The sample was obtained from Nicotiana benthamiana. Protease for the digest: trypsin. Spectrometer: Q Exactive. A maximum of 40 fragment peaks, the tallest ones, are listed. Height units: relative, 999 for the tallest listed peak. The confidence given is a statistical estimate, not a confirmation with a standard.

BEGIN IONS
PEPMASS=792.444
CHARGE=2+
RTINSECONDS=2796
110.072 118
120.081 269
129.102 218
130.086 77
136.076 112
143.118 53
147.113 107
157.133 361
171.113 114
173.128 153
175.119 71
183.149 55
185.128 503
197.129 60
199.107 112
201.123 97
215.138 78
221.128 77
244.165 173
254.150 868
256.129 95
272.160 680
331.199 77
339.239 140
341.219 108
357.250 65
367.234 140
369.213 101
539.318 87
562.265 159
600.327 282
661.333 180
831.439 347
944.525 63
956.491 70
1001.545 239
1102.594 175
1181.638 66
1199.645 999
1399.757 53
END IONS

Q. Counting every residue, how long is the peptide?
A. A total of 16 residues.

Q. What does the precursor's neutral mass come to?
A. 1582.873 Da, from (m/z − 1.00728) × 2.

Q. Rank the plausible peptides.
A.
  ALSLPTGLGIVC(+57.02)ASPK	near certain

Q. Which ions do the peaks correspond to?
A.
129.102: y1-H2O
130.086: y1-NH3
143.118: GL-CO internal
147.113: y1
157.133: a2
171.113: GL internal
173.128: LS-CO internal
185.128: b2
199.107: PT internal
201.123: LS internal
244.165: y2
254.150: b3-H2O
256.129: PTG internal
272.160: b3
331.199: y3
341.219: GLGI internal
367.234: b4-H2O
369.213: LPTG internal
539.318: PTGLGI internal
562.265: y5
600.327: y12^2
661.333: y6
831.439: y8
944.525: y9
1001.545: y10
1102.594: y11
1181.638: y12-H2O
1199.645: y12
1399.757: y14

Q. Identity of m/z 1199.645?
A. m/z 1199.645 = y12; the last 12 residues (PTGLGIVCASPK), charge 1+.

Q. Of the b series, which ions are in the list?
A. b2 and b3.

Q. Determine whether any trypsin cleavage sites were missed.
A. None present.